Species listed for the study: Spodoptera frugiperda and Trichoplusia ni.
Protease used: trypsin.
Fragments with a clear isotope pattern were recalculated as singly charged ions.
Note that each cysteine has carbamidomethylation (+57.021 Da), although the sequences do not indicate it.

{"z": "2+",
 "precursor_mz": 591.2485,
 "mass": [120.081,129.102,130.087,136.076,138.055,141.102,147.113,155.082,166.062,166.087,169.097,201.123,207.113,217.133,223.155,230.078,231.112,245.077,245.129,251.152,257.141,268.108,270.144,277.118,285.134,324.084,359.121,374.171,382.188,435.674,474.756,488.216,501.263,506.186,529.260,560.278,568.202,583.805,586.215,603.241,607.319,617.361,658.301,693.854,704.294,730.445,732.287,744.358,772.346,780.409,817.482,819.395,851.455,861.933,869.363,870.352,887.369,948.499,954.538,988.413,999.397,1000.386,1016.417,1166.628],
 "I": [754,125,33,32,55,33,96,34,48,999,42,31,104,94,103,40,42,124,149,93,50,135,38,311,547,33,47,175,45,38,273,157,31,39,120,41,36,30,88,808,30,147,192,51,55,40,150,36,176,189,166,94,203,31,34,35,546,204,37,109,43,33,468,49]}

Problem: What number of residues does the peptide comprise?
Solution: 9 residues.

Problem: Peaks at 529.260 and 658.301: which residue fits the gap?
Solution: The gap amounts to 129.041; the matching residue is glutamate (E) at residue mass 129.043.

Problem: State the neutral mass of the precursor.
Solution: The neutral mass is 1180.482 Da, from (m/z − 1.00728) × 2.

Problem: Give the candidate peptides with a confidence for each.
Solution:
- FHPFENDEF (0.99)

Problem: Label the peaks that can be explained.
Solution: y(1) +F (166.087) | b(2) +FH (285.134) | b(3) +P (382.188) | b(4) +F (529.260) | b(5) +E (658.301) | b(6) +N (772.346) | b(7) +D (887.369) | b(8) +E (1016.417) | y(2)-H2O (277.118) | y(4)-H2O (506.186) | b(7)-H2O (869.363) | b(7)-NH3 (870.352) | b(7)-NH3²⁺ (435.674) | b(8)-NH3 (999.397) | a(2) (257.141) | a(4) (501.263) | a(8) (988.413) | PF-CO internal (217.133) | ND internal (230.078) | DE internal (245.077) | PF internal (245.129) | END internal (359.121) | PFE internal (374.171) | PFEN internal (488.216) | PFEND internal (603.241) | PFENDE internal (732.287) | F immonium (120.081)

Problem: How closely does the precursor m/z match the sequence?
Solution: m/z calculated: 591.2485. Resulting error: -0.1 ppm.

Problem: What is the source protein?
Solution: Alcohol dehydrogenase [NADP(+)]-like isoform X1 (LOC113492328, A0A7E5VBD0, Trichoplusia ni), residues 340 to 348.

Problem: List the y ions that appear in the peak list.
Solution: y1.

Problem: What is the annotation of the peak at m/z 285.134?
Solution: The m/z 285.134 peak is b(2), meaning the first 2 residues (FH), charge 1+.